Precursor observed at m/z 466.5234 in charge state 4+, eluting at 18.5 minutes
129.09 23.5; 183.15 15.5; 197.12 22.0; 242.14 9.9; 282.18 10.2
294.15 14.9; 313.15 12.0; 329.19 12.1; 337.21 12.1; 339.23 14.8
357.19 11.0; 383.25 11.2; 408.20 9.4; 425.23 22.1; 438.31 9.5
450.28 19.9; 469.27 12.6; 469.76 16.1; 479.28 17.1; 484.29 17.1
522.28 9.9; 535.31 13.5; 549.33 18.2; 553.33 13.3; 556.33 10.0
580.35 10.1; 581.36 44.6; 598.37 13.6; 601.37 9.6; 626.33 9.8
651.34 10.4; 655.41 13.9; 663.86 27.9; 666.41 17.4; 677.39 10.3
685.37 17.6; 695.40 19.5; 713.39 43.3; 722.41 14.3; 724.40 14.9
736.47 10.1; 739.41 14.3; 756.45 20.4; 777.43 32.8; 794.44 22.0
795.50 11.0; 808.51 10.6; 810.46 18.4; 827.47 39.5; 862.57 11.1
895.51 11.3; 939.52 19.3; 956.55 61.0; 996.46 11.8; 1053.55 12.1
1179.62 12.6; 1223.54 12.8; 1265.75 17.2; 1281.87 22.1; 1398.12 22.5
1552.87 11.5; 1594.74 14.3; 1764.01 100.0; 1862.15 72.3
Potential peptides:
1. VPIKVEQIEAGTPGRLR (probable)
Mods: none
Chemical formula: C82H143N25O24
Monoisotopic mass: 1862.0738 Da
Precursor mass error: -5.0 ppm
Bond coverage: 10 of 16
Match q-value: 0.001
Protein match: Thioredoxin reductase 1, cytoplasmic (TXNRD1, Q16881)
Residues: 402-418
Order taken from the database: I8-E9, G11-T12, P13-R17
Explained peaks:
* 313.15 = int. GTPG
* 438.31 = b4
* 469.76 = y9-H2O^2
* 484.29 = y4-NH3
* 535.31 = y10^2
* 556.33 = y15^3
* 581.36 = y5-NH3
* 598.37 = y5
* 663.86 = y12^2
* 666.41 = b6
* 695.40 = int. PIKVEQ
* 713.39 = y13^2
* 739.41 = y7-NH3
* 756.45 = y7
* 777.43 = y14^2
* 810.46 = y8-NH3
* 827.47 = y8
* 939.52 = y9-NH3
* 1764.01 = y16

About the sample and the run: The sample is from Homo sapiens. Digestion: none; peptides measured without protease treatment. MS instrument: TripleTOF 5600.